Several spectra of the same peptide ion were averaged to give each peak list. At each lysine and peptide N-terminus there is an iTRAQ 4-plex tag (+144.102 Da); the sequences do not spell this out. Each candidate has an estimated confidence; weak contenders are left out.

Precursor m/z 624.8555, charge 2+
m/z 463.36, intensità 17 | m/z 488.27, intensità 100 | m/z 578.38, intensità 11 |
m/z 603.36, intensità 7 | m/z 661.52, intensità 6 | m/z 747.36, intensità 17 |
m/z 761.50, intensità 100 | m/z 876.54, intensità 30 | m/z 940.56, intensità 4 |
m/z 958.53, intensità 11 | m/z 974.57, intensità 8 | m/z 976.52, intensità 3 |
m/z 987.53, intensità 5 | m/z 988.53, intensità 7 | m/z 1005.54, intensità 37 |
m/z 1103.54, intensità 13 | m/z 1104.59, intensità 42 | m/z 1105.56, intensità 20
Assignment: VEDALNATK
Assignment confidence: firm, 99%
Other possibilities: n/a
Molecular formula: C48[13C]6H93N13[15N]2O18
Theoretical neutral mass: 1247.6965 Da
Intensity explained: 71%
Residues whose order the peaks leave open: A4-N6, A7-T8
Marked peaks:
mz,ion
463.36,y3
488.27,b3
761.50,y6
876.54,y7
940.56,b8-H2O
958.53,b8
987.53,y8-H2O
988.53,y8-NH3
1005.54,y8

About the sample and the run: The sample was sourced from Arabidopsis thaliana. These are CID spectra. Low-resolution MS/MS; allow 0.5 m/z on fragment masses.